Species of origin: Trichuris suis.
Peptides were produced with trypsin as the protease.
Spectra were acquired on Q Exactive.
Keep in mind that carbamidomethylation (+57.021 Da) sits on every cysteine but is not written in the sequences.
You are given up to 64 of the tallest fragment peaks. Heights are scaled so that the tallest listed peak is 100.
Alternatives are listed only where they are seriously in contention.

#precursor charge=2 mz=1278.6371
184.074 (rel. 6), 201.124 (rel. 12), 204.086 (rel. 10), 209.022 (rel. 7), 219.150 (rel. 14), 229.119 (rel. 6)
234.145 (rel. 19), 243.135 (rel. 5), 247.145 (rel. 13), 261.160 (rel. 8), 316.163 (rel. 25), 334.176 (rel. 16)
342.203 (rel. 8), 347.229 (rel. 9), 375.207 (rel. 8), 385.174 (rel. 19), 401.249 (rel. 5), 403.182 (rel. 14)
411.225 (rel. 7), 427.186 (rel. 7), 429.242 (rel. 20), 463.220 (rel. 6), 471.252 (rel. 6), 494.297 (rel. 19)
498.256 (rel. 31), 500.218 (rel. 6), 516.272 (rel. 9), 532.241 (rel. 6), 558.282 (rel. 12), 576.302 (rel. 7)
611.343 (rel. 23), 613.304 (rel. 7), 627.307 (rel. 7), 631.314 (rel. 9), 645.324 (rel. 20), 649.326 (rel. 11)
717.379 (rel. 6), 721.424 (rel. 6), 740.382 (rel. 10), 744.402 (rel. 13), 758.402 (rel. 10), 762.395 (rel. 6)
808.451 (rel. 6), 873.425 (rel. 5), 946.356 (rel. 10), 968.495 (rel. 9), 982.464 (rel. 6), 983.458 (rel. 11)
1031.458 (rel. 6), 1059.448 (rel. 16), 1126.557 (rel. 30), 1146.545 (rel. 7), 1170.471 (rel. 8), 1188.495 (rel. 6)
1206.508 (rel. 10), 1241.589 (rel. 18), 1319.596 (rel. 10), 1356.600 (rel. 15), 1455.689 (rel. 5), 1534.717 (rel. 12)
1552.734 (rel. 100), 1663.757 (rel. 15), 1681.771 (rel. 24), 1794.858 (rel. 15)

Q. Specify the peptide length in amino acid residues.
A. Residue count: 23.

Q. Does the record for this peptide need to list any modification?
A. No, none to report.

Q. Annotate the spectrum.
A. y2+ 234.145; y3+ 347.229; y4+ 494.297; y6+ 721.424; y7+ 808.451; y8+ 968.495; y10+ 1126.557; y11+ 1241.589; y12+ 1356.600; y13+ 1455.689; y14+ 1552.734; y15+ 1681.771; y16+ 1794.858; b2+ 247.145; b3+ 334.176; b6+ 649.326; b7+ 762.395; y14-H2O+ 1534.717; y15-H2O+ 1663.757; y21-H2O++ 1146.545; b3-H2O+ 316.163; b6-H2O+ 631.314; b7-H2O+ 744.402; a2+ 219.150; int(SI) 201.124; int(DL) 229.119; int(LE) 243.135; int(LF) 261.160; int(DLL) 342.203; int(SISD) 403.182

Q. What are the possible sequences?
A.
- FVSISDLLEPVDDGTCSNLFISK: high, 99%

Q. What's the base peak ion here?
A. The peak at m/z 1552.734 is the ion y14+, which here means the last 14 residues (PVDDGTCSNLFISK), charge 1+.

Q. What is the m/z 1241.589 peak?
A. That peak, m/z 1241.589, is y11+: the last 11 residues (DGTCSNLFISK), charge 1+.

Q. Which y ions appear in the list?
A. y2, y3, y4, y6, y7, y8, y10, y11, y12, y13, y14, y15 and y16.